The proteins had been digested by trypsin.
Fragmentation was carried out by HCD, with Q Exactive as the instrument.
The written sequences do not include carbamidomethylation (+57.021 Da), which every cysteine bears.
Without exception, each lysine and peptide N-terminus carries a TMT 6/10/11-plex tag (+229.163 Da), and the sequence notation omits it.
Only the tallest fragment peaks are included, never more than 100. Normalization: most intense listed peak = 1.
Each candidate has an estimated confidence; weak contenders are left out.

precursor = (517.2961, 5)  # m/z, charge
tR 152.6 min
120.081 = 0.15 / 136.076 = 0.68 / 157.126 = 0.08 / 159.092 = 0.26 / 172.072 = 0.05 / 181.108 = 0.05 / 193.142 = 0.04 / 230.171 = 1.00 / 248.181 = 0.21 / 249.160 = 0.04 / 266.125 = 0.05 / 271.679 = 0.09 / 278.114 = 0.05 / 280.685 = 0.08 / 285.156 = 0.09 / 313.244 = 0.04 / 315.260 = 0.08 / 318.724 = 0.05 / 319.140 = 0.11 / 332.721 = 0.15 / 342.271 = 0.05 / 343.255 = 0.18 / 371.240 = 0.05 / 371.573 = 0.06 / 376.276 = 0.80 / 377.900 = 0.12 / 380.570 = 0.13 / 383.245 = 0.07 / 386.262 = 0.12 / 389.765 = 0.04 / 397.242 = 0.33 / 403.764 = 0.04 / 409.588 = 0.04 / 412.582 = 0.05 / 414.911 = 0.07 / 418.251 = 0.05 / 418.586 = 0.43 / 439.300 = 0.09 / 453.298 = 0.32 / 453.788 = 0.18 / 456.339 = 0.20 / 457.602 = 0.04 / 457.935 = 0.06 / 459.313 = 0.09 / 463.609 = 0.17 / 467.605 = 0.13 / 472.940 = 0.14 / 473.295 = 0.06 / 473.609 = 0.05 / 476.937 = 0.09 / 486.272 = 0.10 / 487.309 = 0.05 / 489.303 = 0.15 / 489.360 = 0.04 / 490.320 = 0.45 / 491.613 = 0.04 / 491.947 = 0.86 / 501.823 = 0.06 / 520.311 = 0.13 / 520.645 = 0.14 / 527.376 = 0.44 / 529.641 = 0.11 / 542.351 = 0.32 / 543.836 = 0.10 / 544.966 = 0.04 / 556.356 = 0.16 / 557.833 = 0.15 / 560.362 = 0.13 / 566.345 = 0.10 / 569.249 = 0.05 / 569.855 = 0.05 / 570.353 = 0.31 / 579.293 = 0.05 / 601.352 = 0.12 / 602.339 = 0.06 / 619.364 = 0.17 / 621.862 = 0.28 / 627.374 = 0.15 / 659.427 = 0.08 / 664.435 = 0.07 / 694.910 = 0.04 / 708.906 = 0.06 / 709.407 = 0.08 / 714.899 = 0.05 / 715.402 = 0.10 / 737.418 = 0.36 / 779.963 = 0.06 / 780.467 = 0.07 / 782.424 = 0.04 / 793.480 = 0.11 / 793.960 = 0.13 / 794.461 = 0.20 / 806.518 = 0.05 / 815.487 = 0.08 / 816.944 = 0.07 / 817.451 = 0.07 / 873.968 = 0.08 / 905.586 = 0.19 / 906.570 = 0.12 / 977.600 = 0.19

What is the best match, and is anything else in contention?
IIAHELAHQWFGNLVTM(ox)K
Reliability: fairly high

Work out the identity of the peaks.
376.276 y1; 343.255 b1; 456.339 b2; 527.376 b3; 664.435 b4; 332.721 b4(2+); 793.480 b5; 397.242 b5(2+); 906.570 b6; 453.788 b6(2+); 977.600 b7; 489.303 b7(2+); 557.833 b8(2+); 621.862 b9(2+); 414.911 b9(3+); 714.899 b10(2+); 476.937 b10(3+); 816.944 b12(2+); 544.966 b12(3+); 873.968 b13(2+); 459.313 y2-64; 560.362 y3-64; 659.427 y4-64; 315.260 a1; 285.156 GNL internal; 319.140 FGN internal; 120.081 imm F; 159.092 imm W; 230.171 tag ion; 817.451 b12(2+)+i

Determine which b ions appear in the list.
b1, b2, b3, b4, b5, b6, b7, b8, b9, b10, b12 and b13.

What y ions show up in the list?
y1.

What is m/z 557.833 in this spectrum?
That's b8(2+) at m/z 557.833, in other words the first 8 residues (IIAHELAH), charge 2+.